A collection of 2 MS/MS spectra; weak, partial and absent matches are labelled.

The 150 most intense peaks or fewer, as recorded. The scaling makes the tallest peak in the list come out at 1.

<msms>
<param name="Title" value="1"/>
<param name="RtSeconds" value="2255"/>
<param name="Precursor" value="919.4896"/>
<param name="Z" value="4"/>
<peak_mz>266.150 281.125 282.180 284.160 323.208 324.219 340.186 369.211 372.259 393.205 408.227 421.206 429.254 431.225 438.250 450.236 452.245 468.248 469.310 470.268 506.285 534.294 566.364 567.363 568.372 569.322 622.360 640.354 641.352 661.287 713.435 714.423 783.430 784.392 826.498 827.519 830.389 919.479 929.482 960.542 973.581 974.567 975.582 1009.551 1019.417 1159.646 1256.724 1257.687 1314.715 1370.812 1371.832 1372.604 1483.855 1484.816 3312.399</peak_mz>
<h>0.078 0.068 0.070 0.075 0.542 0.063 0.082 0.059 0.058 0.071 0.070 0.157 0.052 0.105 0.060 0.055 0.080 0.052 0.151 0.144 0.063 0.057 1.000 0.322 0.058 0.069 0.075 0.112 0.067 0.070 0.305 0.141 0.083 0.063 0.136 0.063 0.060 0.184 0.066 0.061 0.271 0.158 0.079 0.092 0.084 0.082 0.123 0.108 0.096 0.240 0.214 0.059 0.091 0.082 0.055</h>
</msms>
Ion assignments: 372.259: y3 | 469.310: y4 | 566.364: y5 | 713.435: y6 | 826.498: y7 | 973.581: y8 | 1256.724: y11 | 1483.855: y14 | 960.542: y18²⁺ | 369.211: b3 | 470.268: b4 | 569.322: b5 | 640.354: b6 | 452.245: b4-H2O | 622.360: b6-H2O | 919.479: prec⁴⁺ | 266.150: internal-PSV-H2O | 284.160: internal-PSV | 323.208: internal-PPK | 340.186: internal-PEL | 408.227: internal-FIF | 421.206: internal-PPPE | 431.225: internal-PSVF | 567.363: y5 isotope | 641.352: b6 isotope
Likeliest peptide: (+26)-VDKTVAPSTC(cam)SKPTC(cam)PPPELLGGPSVFIFPPKPK
Probability: 35%
Not ruled out: another sequence or form (65%)

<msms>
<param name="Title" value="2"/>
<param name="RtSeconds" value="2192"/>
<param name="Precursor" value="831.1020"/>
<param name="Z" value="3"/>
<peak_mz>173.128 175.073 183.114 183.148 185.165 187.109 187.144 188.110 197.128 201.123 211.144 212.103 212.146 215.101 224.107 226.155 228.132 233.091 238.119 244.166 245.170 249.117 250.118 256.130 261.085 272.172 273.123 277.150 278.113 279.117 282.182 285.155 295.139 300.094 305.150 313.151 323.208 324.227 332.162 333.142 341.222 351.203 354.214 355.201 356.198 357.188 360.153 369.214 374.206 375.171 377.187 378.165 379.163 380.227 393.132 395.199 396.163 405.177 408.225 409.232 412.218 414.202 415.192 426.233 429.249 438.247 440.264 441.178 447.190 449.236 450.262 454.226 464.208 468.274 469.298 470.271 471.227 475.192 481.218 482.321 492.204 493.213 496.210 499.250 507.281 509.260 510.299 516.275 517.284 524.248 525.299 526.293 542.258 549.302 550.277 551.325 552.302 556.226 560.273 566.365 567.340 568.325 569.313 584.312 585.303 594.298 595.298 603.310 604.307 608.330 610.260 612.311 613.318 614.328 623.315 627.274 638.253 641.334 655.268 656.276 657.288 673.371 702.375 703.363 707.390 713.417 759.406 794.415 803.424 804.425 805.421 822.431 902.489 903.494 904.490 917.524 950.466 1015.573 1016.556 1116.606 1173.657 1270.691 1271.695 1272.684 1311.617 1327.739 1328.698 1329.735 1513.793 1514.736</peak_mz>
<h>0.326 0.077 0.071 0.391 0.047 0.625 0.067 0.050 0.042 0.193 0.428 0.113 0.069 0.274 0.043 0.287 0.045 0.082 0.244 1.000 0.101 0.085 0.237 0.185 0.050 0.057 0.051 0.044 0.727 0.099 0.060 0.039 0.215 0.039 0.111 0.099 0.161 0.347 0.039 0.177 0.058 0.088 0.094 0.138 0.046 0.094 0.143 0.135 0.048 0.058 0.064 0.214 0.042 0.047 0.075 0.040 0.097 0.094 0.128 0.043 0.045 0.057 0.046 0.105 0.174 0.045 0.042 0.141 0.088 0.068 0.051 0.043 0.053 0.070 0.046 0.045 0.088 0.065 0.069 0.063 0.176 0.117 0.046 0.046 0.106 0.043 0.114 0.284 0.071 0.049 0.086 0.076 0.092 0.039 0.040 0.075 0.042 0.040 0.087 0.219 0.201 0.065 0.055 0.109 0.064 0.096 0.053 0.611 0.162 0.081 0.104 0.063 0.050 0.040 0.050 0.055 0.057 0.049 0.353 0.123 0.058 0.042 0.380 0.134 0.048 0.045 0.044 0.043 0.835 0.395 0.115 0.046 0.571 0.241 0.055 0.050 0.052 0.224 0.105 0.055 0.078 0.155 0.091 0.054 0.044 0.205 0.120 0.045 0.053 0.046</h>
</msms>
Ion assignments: 197.128: y3²⁺ | 369.214: y6²⁺ | 526.293: y10²⁺ | 1327.739: y12 | 803.424: y14²⁺ | 201.123: b2 | 794.415: y14-H2O²⁺ | 183.114: b2-H2O | 173.128: a2
Likeliest peptide: TVEINLTNDYYLSGGLSEKVFK isolated at M+1
Probability: 15%
Not ruled out: APSPREPGEPPLFSRPSTPKTSR (15%); another sequence or form (70%)

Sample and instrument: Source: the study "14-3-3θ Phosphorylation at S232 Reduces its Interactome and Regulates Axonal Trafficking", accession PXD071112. Sampled organism(s): Mus musculus. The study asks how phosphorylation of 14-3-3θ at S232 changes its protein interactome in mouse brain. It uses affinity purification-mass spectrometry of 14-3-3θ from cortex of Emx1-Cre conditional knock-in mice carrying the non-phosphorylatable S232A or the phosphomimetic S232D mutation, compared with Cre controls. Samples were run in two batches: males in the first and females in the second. Enzymatic digestion was performed using trypsin. Data were collected with HCD fragmentation on LTQ Orbitrap Velos.